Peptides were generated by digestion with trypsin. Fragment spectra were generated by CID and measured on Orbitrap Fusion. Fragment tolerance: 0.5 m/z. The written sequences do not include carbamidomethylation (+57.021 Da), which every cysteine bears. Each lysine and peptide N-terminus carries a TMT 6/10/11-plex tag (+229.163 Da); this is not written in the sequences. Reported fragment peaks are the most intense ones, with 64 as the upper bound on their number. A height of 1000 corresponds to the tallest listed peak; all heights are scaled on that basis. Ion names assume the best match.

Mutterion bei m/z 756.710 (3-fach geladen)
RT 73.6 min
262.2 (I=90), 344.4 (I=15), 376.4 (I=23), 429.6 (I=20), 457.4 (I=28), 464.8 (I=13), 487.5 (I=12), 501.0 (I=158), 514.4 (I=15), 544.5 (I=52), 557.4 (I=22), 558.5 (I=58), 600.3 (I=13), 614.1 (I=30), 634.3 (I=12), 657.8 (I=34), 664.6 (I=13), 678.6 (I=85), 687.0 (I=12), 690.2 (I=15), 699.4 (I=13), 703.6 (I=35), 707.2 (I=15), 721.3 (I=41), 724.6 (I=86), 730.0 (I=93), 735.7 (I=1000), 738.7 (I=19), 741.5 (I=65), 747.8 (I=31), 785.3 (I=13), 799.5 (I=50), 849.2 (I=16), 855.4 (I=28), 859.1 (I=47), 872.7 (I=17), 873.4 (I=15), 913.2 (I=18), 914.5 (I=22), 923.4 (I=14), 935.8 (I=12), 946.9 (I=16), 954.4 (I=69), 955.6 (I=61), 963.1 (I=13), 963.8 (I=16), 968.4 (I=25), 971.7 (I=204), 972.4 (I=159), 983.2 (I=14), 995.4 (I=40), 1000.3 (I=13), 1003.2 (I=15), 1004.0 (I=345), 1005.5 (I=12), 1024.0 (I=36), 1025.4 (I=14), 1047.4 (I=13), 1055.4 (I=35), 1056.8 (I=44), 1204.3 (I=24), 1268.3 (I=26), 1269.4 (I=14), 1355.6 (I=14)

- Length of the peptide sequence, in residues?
  16 residues.

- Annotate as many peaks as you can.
  262.2	y2 +SR
457.4	y7^2+
955.6	y15^2+
501.0	b6^2+
614.1	b8^2+ +IL
678.6	b9^2+ +E
735.7	b10^2+ +N
1004.0	b14^2+
747.8	y12-18^2+
972.4	a6

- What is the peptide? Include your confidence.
  EQIREDILENQFM[+15.9949]DSR (0.99)

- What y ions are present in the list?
  y2, y7 and y15.

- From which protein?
  Glutathione S-transferase Mu 2 (GSTM2, P28161), residues 93 to 108.

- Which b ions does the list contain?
  b6, b8, b9, b10 and b14.

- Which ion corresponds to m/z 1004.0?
  m/z 1004.0 is b14^2+: the first 14 residues (EQIREDILENQFMD), charge 2+.